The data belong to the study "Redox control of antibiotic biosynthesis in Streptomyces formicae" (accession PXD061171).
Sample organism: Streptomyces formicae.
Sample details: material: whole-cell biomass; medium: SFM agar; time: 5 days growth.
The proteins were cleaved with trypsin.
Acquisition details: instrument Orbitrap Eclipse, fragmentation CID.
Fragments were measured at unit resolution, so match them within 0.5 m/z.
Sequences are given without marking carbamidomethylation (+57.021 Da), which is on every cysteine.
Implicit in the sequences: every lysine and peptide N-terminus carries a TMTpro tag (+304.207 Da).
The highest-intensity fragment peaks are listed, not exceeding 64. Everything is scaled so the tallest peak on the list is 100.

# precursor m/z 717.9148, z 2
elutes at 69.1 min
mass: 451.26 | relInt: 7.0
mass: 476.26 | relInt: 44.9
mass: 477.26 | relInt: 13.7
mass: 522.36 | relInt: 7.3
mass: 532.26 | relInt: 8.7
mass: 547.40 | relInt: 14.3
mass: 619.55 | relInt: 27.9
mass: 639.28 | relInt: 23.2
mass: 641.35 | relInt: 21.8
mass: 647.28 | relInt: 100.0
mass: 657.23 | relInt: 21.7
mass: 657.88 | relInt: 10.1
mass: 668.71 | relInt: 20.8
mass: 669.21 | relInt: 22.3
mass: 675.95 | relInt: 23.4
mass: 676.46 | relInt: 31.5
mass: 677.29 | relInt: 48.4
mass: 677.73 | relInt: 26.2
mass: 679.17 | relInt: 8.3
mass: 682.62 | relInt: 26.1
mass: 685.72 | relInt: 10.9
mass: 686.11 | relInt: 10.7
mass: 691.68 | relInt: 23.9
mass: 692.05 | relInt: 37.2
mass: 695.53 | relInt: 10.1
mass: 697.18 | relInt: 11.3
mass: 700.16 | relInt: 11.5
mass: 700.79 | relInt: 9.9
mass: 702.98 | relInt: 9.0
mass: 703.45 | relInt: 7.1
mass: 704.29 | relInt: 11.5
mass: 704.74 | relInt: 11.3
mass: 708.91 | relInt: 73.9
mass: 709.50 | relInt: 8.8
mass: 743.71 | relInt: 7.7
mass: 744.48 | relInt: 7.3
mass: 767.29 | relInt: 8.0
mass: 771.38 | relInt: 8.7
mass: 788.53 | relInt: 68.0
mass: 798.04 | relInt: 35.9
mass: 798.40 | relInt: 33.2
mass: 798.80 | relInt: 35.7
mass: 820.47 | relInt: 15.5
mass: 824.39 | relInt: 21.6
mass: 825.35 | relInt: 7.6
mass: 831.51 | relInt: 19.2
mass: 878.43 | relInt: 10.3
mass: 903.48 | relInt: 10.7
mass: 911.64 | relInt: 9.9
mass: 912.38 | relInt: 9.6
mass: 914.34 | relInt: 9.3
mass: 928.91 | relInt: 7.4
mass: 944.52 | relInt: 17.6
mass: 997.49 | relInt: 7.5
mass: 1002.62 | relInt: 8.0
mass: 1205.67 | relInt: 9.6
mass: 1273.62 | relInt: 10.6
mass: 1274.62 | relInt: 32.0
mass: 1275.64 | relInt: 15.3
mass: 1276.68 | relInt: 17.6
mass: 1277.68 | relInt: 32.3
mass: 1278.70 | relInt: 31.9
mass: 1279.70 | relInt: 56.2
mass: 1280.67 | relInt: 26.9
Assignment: GAVDALISQTR
How sure: 98%
Mods: only the fixed ones; Molecular formula: C55[13C]7H108N16[15N]2O20; Theoretical neutral mass: 1433.8163 Da; Intensity explained: 23%; Species: Streptomyces formicae; Stretches of unproven order: G1-A2, A5-L6, S8-R11
Matched peaks:
532.26 b3
647.28 b4
708.91 parent-18^2
788.53 y7
831.51 b6
903.48 y8
944.52 b7
1002.62 y9